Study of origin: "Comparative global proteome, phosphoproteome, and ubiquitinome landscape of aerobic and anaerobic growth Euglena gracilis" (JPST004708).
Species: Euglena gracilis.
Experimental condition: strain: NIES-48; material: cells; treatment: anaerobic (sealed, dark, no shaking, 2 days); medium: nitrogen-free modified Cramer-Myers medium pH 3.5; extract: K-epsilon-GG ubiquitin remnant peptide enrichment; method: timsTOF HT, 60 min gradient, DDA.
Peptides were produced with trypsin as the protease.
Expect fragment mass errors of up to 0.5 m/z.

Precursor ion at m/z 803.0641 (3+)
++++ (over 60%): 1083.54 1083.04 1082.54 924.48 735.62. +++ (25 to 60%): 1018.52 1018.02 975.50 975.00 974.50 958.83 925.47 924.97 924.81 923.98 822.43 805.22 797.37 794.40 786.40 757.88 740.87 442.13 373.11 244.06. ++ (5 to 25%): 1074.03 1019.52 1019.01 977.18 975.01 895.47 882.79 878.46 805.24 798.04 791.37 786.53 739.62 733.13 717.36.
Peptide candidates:
- DQESTGFAWWAGNARLINVSGK, probable, 90%
Elemental formula: C107H159N31O33
Theoretical neutral mass: 2406.1717 Da
Mass error: -0.5 ppm
Share of listed intensity explained: 37%
Bond coverage: 7 of 21
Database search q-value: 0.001
From protein: Photosystem II CP43 reaction center protein (psbC, P05700)
Residues: 15-36
Residues whose order the peaks leave open: D1-Q2, W9-K22
Fragment matches:
y20++ 1082.54
y17++ 924.48
b2 244.06
b3 373.11
y19++ 1018.02
y15++ 822.43
prec-H2O+++ 797.37
y18++ 975.00
y14++ 786.40
b4-H2O 442.13
y16++ 895.47